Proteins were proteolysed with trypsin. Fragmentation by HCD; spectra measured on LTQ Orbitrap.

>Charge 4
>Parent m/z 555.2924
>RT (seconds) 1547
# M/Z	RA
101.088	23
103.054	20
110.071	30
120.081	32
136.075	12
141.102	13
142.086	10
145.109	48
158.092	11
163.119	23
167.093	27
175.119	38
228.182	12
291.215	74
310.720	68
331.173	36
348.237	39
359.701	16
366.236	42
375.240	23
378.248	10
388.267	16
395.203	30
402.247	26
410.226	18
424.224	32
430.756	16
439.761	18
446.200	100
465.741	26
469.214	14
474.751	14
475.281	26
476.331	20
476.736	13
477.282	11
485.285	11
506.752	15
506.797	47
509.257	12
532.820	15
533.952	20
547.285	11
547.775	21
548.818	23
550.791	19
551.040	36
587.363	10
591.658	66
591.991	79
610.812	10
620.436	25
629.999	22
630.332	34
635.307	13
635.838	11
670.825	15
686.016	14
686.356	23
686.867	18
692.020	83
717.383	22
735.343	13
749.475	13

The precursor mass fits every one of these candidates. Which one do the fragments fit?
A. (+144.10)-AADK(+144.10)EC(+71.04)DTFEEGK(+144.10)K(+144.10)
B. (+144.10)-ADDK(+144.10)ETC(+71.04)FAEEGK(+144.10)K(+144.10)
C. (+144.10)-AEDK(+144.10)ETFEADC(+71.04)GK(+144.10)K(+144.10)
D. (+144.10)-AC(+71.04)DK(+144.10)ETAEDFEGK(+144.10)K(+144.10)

The answer is (+144.10)-ADDK(+144.10)ETC(+71.04)FAEEGK(+144.10)K(+144.10), option B.

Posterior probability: 90%
What each peak is:
120.08,imm. F
145.11,cleaved tag
291.22,y1
310.72,y3 2+
331.17,b2
359.70,b4 2+
366.24,y4-H2O 2+
375.24,y4 2+
402.25,internal K(+144.10)E
424.22,b5 2+
430.76,y5-H2O 2+
439.76,y5 2+
446.20,b3
465.74,b6-H2O 2+
474.75,b6 2+
475.28,y6 2+
548.82,y7 2+
550.79,prec-H2O 4+
551.04,prec-NH3 4+
591.66,y11 3+
591.99,y11 3+ M+1
620.44,y3
630.00,y12 3+
630.33,y12 3+ M+1
635.31,b8 2+
635.84,y8 2+
670.83,b9 2+
686.36,y9 2+
735.34,b10 2+
749.48,y4